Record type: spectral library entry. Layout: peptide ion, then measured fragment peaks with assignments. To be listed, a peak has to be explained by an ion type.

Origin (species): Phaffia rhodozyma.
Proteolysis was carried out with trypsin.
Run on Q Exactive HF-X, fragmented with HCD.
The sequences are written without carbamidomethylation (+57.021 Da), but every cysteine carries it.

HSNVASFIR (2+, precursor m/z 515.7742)
110.07 / 100.0 [Imm-H]
120.08 / 5.2 [Imm-F]
175.12 / 39.6 [y1]
184.07 / 3.5 [internal SN-H2O]
197.10 / 8.0 [a2]
202.08 / 6.2 [internal SN]
225.10 / 32.7 [b2]
271.18 / 5.4 [y2-NH3]
288.20 / 4.3 [y2]
339.14 / 4.4 [b3]
506.77 / 39.8 [precursor-H2O(2+)]
522.30 / 4.0 [y4]
593.34 / 12.7 [y5]
692.41 / 8.9 [y6]
806.45 / 37.4 [y7]
875.47 / 4.8 [y8-H2O]
893.48 / 57.6 [y8]
Assignment confidence: confident

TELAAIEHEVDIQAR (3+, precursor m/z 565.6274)
110.07 / 100.0 [Imm-H]
175.12 / 30.7 [y1]
203.10 / 96.4 [a2]
231.10 / 99.2 [b2]
256.17 / 25.9 [internal LAA]
484.25 / 32.1 [y8(2+)]
487.30 / 31.1 [y4]
602.32 / 18.5 [y5]
640.83 / 23.9 [y11(2+)]
676.35 / 39.4 [y12(2+)]
701.39 / 25.3 [y6]
732.89 / 43.5 [y13(2+)]
830.44 / 36.5 [y7]
967.49 / 35.2 [y8]
1096.54 / 23.6 [y9]
Assignment confidence: confident